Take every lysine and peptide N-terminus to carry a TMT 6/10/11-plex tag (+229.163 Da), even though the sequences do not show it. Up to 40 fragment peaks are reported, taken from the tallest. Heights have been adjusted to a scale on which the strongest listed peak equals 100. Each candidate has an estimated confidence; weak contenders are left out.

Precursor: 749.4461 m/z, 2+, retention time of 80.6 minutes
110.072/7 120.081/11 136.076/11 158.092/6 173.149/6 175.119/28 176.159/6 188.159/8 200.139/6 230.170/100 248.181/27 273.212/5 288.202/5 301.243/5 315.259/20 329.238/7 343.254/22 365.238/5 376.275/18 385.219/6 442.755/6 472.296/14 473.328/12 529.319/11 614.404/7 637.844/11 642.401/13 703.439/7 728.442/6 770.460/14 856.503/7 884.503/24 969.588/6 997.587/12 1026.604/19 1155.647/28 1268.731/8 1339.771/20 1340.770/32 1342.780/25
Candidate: IEGLQNLVNLR (high)
PTMs: only the fixed ones
Molecular formula: C63[13C]4H117N18[15N]O19
Monoisotopic mass: 1496.8878 Da
Precursor error: -6.8 ppm
Matched intensity: 59%
Neutral mass: 1496.878 Da
Order not shown by the fragments: V8-N9
What each peak is:
110.072/7(unknown) 120.081/11(unknown) 136.076/11(unknown) 158.092/6(y1-NH3) 173.149/6(unknown) 175.119/28(y1) 176.159/6(unknown) 188.159/8(unknown) 200.139/6(unknown) 230.170/100(cleaved tag) 248.181/27(unknown) 273.212/5(unknown) 288.202/5(y2) 301.243/5(unknown) 315.259/20(a1) 329.238/7(unknown) 343.254/22(b1) 365.238/5(unknown) 376.275/18(unknown) 385.219/6(y3-NH3) 442.755/6(unknown) 472.296/14(b2) 473.328/12(unknown) 529.319/11(b3) 614.404/7(y5) 637.844/11(unknown) 642.401/13(b4) 703.439/7(unknown) 728.442/6(y6) 770.460/14(b5) 856.503/7(y7) 884.503/24(b6) 969.588/6(y8) 997.587/12(b7) 1026.604/19(y9) 1155.647/28(y10) 1268.731/8(unknown) 1339.771/20(unknown) 1340.770/32(unknown) 1342.780/25(unknown)

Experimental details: The biological material was derived from Equus caballus. The study asks which molecular changes drive myofibrillar myopathy (MFM) in Warmblood horses. Gluteus medius biopsies from 5 MFM and 4 control Warmblood horses were profiled by TMT10 quantitative proteomics alongside a separate mRNA-seq dataset. The digestion used trypsin. The mass spectrometer was Q Exactive HF.